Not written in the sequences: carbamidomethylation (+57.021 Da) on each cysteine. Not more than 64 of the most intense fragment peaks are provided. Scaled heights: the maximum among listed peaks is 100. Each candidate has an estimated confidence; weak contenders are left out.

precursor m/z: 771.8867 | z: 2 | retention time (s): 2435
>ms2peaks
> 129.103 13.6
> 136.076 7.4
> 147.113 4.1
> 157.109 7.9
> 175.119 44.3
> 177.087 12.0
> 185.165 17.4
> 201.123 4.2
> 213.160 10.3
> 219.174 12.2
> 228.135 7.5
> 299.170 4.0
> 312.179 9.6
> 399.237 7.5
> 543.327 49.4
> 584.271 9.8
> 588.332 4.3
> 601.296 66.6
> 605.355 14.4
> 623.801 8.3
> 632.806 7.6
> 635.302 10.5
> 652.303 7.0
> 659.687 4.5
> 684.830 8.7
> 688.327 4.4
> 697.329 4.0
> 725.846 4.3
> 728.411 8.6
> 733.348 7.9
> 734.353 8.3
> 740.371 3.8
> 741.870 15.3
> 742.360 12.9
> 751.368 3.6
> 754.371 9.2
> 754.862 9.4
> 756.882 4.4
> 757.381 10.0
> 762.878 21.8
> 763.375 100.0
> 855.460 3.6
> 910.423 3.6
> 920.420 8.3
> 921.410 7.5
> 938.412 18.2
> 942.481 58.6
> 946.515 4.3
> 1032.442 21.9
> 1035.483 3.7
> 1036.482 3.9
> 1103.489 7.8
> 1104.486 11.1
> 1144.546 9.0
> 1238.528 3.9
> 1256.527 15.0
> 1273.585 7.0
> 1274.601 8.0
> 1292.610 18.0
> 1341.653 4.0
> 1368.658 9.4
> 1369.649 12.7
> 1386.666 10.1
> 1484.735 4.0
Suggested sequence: RLESDSYSPPHVR - 99%
Mass error: +0.1 ppm; Matched intensity: 52%; Cleavages seen: 9 of 12; Source protein: Ral GTPase-activating protein subunit beta (RALGAPB, Q86X10); Protein positions: 1446-1458; Organism: Homo sapiens; Precursor neutral mass: 1541.759 Da; Stretches of unproven order: S4-D5, Y7-S8, P10-H11
Annotation:
175.119: y_1
605.355: y_5
855.460: y_7
942.481: y_8
1144.546: y_10
1273.585: y_11
1386.666: y_12
399.237: b_3
601.296: b_5
688.327: b_6
1035.483: b_9
635.302: b_11(2+)
1368.658: b_12
684.830: b_12(2+)
157.109: y_1-H2O
588.332: y_5-NH3
1369.649: y_12-NH3
584.271: b_5-NH3
920.420: b_8-H2O
762.878: prec-H2O(2+)
763.375: prec-NH3(2+)
136.076: immonium Y
1036.482: b_9 iso1

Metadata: Organism: Homo sapiens. Experimental condition: run type: fraction series; strain: HEK293; material: cells; dose: 250 µg peptide; fraction: 06. The protease used was trypsin. Fragmentation technique: HCD.